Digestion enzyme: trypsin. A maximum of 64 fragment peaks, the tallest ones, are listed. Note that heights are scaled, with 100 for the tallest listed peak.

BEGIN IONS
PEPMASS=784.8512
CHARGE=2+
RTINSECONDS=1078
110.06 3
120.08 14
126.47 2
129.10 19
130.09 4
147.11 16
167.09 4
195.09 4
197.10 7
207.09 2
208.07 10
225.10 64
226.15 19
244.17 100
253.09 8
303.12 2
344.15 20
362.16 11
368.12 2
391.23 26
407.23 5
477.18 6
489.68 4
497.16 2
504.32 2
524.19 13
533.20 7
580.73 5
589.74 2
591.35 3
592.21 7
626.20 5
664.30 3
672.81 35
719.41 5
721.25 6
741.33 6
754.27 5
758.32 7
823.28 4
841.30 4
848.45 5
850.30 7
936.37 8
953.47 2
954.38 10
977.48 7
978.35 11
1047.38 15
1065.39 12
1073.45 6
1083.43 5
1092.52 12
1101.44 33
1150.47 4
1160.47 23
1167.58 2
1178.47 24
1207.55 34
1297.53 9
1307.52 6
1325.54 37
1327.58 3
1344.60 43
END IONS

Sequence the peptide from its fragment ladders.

With m/z 784.8512 and charge 2+, the precursor has a neutral mass of 1567.688 Da.

In the y series, reading runs from the C-terminus and begins at water plus a proton (19.018):
y1 147.11: +128.09 = K
y2 244.17: +97.06 = P
y3 391.23: +147.06 = F
y4 504.32: +113.09 = L/I
y5 591.35: +87.03 = S
y6 719.41: +128.06 = Q
y7 848.45: +129.04 = E
y8 977.48: +129.03 = E
y9 1092.52: +115.04 = D
y10 1207.55: +115.03 = D
y11 1344.60: +137.05 = H
Step from the final y ion to the whole peptide (MH+): 224.10 = a gap that may be H + S (this step gives no order)

b series, N-terminal end first, starting from the mass of a proton (1.007):
b2 225.10: +224.09 = a gap that may be H + S (this step gives no order)
b3 362.16: +137.06 = H
b4 477.18: +115.02 = D
b5 592.21: +115.03 = D
b6 721.25: +129.04 = E
b7 850.30: +129.05 = E
b8 978.35: +128.05 = Q
b9 1065.39: +87.04 = S
b10 1178.47: +113.08 = L/I
b11 1325.54: +147.07 = F
From the last b ion to the whole peptide (MH+, less water): 225.14 = a gap that may be K + P (this step gives no order)

Combined: {224.09}HDDEEQSLFPK. These steps give only the mass of each gap. Any L could be I.

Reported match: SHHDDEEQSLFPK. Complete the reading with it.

The gap of 224.09 is SH, calculated 224.091.
Total: 1567.690 Da calculated, 1567.688 Da from the precursor.

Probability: 99%
Peak labels: 120.08 -> immonium F | 129.10 -> y1-H2O | 130.09 -> y1-NH3 | 147.11 -> y1 | 197.10 -> a2 | 207.09 -> b2-H2O | 225.10 -> b2 | 226.15 -> y2-H2O | 244.17 -> y2 | 253.09 -> int. HD | 344.15 -> b3-H2O | 362.16 -> b3 | 368.12 -> int. HDD | 391.23 -> y3 | 477.18 -> b4 | 489.68 -> b8 2+ | 504.32 -> y4 | 524.19 -> b9-H2O 2+ | 533.20 -> b9 2+ | 580.73 -> b10-H2O 2+ | 589.74 -> b10 2+ | 591.35 -> y5 | 592.21 -> b5 | 664.30 -> y11-NH3 2+ | 672.81 -> y11 2+ | 719.41 -> y6 | 721.25 -> b6 | 741.33 -> y12 2+ | 848.45 -> y7 | 850.30 -> b7 | 977.48 -> y8 | 978.35 -> b8 | 1047.38 -> b9-H2O | 1065.39 -> b9 | 1092.52 -> y9 | 1160.47 -> b10-H2O | 1178.47 -> b10 | 1207.55 -> y10 | 1325.54 -> b11 | 1327.58 -> y11-NH3 | 1344.60 -> y11